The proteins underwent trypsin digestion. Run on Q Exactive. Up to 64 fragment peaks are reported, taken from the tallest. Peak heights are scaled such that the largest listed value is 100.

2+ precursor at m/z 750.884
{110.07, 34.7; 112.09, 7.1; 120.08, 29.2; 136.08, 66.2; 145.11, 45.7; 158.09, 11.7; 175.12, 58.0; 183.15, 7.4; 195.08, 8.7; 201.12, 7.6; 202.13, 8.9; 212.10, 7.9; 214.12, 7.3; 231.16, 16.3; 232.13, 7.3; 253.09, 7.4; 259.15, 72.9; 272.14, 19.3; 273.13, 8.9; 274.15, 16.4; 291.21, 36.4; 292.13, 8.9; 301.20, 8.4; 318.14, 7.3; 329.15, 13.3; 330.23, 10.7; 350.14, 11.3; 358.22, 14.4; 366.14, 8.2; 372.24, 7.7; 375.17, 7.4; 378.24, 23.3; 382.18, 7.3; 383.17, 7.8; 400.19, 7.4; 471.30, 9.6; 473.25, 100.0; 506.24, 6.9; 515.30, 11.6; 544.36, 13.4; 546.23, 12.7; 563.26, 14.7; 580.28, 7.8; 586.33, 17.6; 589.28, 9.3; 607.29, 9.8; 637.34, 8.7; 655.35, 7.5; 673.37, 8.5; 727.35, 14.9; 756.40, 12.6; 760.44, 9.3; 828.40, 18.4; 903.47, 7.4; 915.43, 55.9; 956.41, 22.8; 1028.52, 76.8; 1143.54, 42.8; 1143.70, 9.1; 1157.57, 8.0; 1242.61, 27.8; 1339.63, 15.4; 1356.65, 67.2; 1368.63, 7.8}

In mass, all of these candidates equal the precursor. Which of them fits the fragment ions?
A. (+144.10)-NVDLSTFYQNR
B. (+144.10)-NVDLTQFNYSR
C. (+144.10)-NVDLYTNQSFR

A: (+144.10)-NVDLSTFYQNR.

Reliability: high, 99%
Peak assignments: 112.09 is immonium R-NH3, 120.08 is immonium F, 136.08 is immonium Y, 145.11 is tag ion, 158.09 is y1-NH3, 175.12 is y1, 201.12 is int LS, 231.16 is a1, 259.15 is b1, 272.14 is y2-NH3, 292.13 is int YQ, 330.23 is a2, 358.22 is b2, 400.19 is y3-NH3, 473.25 is b3, 563.26 is y4-NH3, 580.28 is y4, 586.33 is b4, 655.35 is b5-H2O, 673.37 is b5, 727.35 is y5, 756.40 is b6-H2O, 828.40 is y6, 903.47 is b7-H2O, 915.43 is y7, 1028.52 is y8, 1143.54 is y9, 1242.61 is y10